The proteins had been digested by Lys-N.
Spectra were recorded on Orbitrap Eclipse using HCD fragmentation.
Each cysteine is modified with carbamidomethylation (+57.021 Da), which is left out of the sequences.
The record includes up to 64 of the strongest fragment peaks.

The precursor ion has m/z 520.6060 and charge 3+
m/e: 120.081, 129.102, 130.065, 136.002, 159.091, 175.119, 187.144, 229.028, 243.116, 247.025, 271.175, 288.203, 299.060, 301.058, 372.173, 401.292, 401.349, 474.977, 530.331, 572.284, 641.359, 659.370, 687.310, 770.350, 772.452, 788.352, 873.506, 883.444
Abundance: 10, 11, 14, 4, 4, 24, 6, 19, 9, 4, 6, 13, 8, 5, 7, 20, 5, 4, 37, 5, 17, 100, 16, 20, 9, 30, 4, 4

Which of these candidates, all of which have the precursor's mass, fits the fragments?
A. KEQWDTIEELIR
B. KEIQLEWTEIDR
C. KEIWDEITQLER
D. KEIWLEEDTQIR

Answer: A
Number of matched b and y ions: 10 for A, 1 for B, 2 for C and 2 for D.

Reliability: firm, 99%
Marked peaks:
| m/z | ion |
|---|---|
| 159.091 | immonium W |
| 175.119 | y_1 |
| 271.175 | y_2-NH3 |
| 288.203 | y_2 |
| 401.292 | y_3 |
| 530.331 | y_4 |
| 572.284 | b_4 |
| 641.359 | y_5-H2O |
| 659.370 | y_5 |
| 687.310 | b_5 |
| 770.350 | b_6-H2O |
| 772.452 | y_6 |
| 788.352 | b_6 |
| 873.506 | y_7 |